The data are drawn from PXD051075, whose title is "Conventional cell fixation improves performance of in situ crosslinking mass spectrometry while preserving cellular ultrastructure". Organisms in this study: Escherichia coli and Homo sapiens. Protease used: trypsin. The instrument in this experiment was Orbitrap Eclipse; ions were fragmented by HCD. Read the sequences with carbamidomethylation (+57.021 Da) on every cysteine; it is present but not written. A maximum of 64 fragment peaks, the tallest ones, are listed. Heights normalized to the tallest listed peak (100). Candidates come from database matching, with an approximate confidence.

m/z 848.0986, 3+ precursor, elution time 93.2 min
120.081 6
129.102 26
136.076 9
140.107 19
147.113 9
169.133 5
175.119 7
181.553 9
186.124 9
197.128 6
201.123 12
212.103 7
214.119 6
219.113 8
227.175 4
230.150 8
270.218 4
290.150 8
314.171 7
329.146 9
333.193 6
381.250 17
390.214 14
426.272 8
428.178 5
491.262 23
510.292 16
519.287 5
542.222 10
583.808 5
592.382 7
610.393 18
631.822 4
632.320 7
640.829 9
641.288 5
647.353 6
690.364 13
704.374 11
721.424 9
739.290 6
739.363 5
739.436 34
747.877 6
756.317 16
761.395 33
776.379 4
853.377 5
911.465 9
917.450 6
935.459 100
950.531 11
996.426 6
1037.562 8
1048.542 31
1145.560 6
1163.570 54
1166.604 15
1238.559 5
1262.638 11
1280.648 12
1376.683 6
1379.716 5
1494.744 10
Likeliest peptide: KTPVK[+56.0262]EPNSENVDISSGGGVTGWK (confidence 90%)
Modified residues: propionylation on K5
Formula: C110H176N30O39
Calculated mass: 2541.2711 Da
Error: +1.1 ppm
Bond coverage: 18 of 23
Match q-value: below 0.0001
Protein: Ras-related protein Rab-10 (RAB10, P61026)
Residues: 173-196
Precursor neutral mass: 2541.274 Da
Order taken from the database: K1-T2, P3-V4, P7-N8, G19-V20
Interpreted peaks:
- 147.113: y1+ +K
- 333.193: y2+ +W
- 390.214: y3+ +G
- 491.262: y4+ +T
- 647.353: y6+ +GV
- 704.374: y7+ +G
- 761.395: y8+ +G
- 935.459: y10+ +SS
- 1048.542: y11+ +I
- 1163.570: y12+ +D
- 1262.638: y13+ +V
- 631.822: y13++
- 1376.683: y14+ +N
- 230.150: b2+ +KT
- 426.272: b4+ +PV
- 610.393: b5+ +K[+56.0262]
- 739.436: b6+ +E
- 950.531: b8+ +PN
- 1037.562: b9+ +S
- 519.287: b9++
- 1166.604: b10+ +E
- 583.808: b10++
- 1280.648: b11+ +N
- 640.829: b11++
- 1379.716: b12+ +V
- 690.364: b12++
- 1494.744: b13+ +D
- 747.877: b13++
- 129.102: y1-H2O+
- 917.450: y10-H2O+
- 1145.560: y12-H2O+
- 592.382: b5-H2O+
- 721.424: b6-H2O+
- 632.320: b11-NH3++
- 739.363: b13-NH3++
- 169.133: internal PV-CO
- 186.124: internal NV-CO
- 197.128: internal PV
- 201.123: internal IS
- 212.103: internal PN
- 214.119: internal NV
- 314.171: internal K[+56.0262]E
- 329.146: internal NVD
- 381.250: internal PVK[+56.0262]
- 428.178: internal EPNS
- 510.292: internal PVK[+56.0262]E
- 542.222: internal PNSEN
- 641.288: internal PNSENV